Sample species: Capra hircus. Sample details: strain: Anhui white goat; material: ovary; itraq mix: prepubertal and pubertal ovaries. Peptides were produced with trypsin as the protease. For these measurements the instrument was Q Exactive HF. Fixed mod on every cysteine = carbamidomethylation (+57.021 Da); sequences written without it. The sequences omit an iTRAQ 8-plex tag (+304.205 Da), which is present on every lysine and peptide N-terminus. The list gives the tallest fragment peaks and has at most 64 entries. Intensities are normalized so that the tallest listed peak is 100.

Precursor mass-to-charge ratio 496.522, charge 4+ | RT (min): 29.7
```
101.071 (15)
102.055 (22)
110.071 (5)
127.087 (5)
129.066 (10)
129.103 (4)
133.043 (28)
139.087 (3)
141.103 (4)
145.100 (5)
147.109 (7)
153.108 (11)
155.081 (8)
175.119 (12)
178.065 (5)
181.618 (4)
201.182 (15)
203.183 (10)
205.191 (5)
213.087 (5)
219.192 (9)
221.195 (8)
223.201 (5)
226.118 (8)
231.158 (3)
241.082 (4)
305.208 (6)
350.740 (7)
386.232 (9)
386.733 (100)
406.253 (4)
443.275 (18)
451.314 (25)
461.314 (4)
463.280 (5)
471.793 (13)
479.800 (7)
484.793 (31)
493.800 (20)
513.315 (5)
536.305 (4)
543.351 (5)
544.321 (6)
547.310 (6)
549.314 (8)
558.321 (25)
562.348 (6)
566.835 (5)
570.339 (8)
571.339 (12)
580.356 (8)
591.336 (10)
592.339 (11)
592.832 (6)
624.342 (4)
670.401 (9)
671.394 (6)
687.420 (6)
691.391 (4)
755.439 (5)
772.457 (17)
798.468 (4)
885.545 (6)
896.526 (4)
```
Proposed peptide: RVPDITECQEK
Certainty: firm
Mods: only the fixed ones | Theoretical neutral mass: 1982.0716 Da | Intensity explained: 54% | Backbone bonds with an ion: 7 of 10 | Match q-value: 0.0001 | Neutral mass: 1982.059 Da
Peak assignments:
mz,ion
451.314,y1
580.356,y2
461.314,b1
231.158,b1^2
772.457,b4
386.733,b4^2
885.545,b5
443.275,b5^2
493.800,b6^2
558.321,b7^2
562.348,y2-H2O
691.391,y3-NH3
543.351,b2-NH3
755.439,b4-NH3
484.793,b6-H2O^2
549.314,b7-H2O^2
213.087,internal PD
101.071,imm Q
102.055,imm E
133.043,imm C(cam)